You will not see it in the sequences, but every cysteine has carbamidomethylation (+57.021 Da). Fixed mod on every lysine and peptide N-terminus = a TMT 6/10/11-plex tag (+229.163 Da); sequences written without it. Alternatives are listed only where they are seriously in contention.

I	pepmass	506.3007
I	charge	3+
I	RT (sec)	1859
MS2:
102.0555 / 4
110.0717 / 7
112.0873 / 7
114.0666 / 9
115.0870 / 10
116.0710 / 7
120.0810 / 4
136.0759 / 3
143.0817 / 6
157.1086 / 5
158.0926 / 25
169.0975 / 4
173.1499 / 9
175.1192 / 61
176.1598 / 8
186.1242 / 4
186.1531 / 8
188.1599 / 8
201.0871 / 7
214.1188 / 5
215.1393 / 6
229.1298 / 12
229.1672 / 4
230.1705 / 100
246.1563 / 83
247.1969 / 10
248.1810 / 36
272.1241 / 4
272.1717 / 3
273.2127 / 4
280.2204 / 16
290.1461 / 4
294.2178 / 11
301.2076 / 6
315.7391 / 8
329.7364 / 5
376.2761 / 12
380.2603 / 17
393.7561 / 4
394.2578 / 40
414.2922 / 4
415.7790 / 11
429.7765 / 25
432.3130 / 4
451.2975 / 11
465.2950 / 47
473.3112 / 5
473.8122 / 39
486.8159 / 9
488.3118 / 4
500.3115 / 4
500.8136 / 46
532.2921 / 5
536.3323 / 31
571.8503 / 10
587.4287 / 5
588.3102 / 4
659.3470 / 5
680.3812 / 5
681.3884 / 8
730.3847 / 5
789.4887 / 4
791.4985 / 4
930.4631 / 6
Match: KAEAAAAAEAR
Certainty: 99%
Formula: C59[13C]8H115N17[15N]2O20; Bond coverage: 10 of 10; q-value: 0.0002; Stretches of unproven order: none
Fragment assignments:
102.06,imm. E
112.09,imm. R-NH3
115.09,internal AA-CO
143.08,internal AA
157.11,y1-H2O
158.09,y1-NH3
175.12,y1
201.09,internal AE
214.12,internal AAA
229.13,y2-NH3
230.17,intact tag
246.16,y2
272.12,internal AEA
294.22,b1(2+)
329.74,b2(2+)
394.26,b3(2+)
429.78,b4(2+)
465.30,b5(2+)
500.81,b6(2+)
536.33,b7(2+)
571.85,b8(2+)
587.43,b1
588.31,y6
659.35,y7
730.38,y8
930.46,y10

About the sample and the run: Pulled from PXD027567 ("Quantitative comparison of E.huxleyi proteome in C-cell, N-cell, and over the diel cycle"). Origin (species): Emiliania huxleyi. Proteolysis: trypsin. Which instrument and fragmentation? Q Exactive HF and HCD.